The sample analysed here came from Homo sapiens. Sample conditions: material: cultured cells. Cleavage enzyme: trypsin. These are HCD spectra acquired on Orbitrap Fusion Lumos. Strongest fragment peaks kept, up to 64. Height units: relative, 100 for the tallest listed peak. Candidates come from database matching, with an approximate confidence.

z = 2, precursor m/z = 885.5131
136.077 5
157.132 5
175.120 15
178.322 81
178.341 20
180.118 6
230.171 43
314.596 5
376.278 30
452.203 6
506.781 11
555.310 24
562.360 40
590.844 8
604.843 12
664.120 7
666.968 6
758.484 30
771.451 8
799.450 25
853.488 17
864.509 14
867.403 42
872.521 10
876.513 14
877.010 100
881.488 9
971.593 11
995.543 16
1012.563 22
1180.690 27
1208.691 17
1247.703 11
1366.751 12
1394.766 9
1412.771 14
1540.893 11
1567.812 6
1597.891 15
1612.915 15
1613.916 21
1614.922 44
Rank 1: [+229.1629]-HRFEVNPVWK[+229.1629]
Estimated confidence: very strong
Also possible: none close
Formula: C78[13C]8H130N20[15N]2O18
Theoretical neutral mass: 1769.0143 Da
Error: -1.5 ppm
Intensity explained: 55%
Order taken from the database: H1-R2, F3-E4
Fragment annotation:
136.077 5 n/a
157.132 5 n/a
175.120 15 n/a
178.322 81 n/a
178.341 20 n/a
180.118 6 n/a
230.171 43 intact tag
314.596 5 n/a
376.278 30 y1
452.203 6 n/a
506.781 11 b6(2+)
555.310 24 b7(2+)
562.360 40 y2
590.844 8 n/a
604.843 12 b8(2+)
664.120 7 n/a
666.968 6 n/a
758.484 30 y4
771.451 8 a4
799.450 25 b4
853.488 17 n/a
864.509 14 n/a
867.403 42 n/a
872.521 10 y5
876.513 14 precursor-H2O(2+)
877.010 100 precursor-NH3(2+)
881.488 9 b5-NH3
971.593 11 y6
995.543 16 b6-NH3
1012.563 22 b6
1180.690 27 a8
1208.691 17 b8
1247.703 11 y8
1366.751 12 n/a
1394.766 9 b9
1412.771 14 n/a
1540.893 11 n/a
1567.812 6 n/a
1597.891 15 n/a
1612.915 15 n/a
1613.916 21 n/a
1614.922 44 n/a